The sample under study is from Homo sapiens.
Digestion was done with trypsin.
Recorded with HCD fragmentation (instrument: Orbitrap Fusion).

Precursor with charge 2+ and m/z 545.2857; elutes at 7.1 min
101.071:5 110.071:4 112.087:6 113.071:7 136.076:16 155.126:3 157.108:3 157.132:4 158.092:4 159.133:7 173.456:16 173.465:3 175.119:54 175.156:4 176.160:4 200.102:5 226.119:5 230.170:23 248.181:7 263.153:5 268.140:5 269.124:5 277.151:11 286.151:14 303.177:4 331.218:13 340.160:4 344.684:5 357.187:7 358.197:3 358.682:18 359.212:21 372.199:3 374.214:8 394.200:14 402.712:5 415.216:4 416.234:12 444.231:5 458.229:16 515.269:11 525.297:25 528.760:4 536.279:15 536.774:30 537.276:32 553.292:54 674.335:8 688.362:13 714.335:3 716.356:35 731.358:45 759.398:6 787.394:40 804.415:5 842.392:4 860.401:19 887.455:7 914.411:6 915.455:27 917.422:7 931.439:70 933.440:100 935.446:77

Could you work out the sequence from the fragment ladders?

The 2+ precursor at m/z 545.2857 corresponds to a neutral mass of 1088.557 Da.

Series: y; read from: C-terminus; start: water plus a proton (19.018):
y1 175.119: +156.101 = R
y2 303.177: +128.058 = Q
y3 374.214: +71.037 = A
y4 537.276: +163.062 = Y
y5 674.335: +137.059 = H
y6 731.358: +57.023 = G
How far from the last y ion to MH+? 358.21 = E with the terminal +229.16

We read the b series from the N-terminus, starting from a proton (1.007):
b1 359.212: +358.205 = E with the terminal +229.16
b2 416.234: +57.022 = G
b3 553.292: +137.058 = H
b4 716.356: +163.064 = Y
b5 787.394: +71.038 = A
b6 915.455: +128.061 = Q
Step from the final b ion to the whole peptide (MH+ - H2O): 156.10 = R

Result: (+229.16)-EGHYAQR, 1088.557 Da (calculated).

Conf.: 0.99
Peak annotations: Imm-Q at 101.071, Imm-H at 110.071, Imm-R-NH3 at 112.087, Imm-Y at 136.076, y(1)-H2O at 157.108, y(1)-NH3 at 158.092, y(1) at 175.119, internal AQ at 200.102, intact tag at 230.170, y(2)-NH3 at 286.151, y(2) at 303.177, a(1) at 331.218, y(3)-NH3 at 357.187, b(4)^2+ at 358.682, b(1) at 359.212, y(3) at 374.214, b(5)^2+ at 394.200, b(2) at 416.234, b(6)^2+ at 458.229, a(3) at 525.297, parent-H2O^2+ at 536.279, parent-NH3^2+ at 536.774, y(4) at 537.276, b(3) at 553.292, y(5) at 674.335, a(4) at 688.362, y(6)-NH3 at 714.335, b(4) at 716.356, y(6) at 731.358, a(5) at 759.398, b(5) at 787.394, a(6) at 887.455, b(6) at 915.455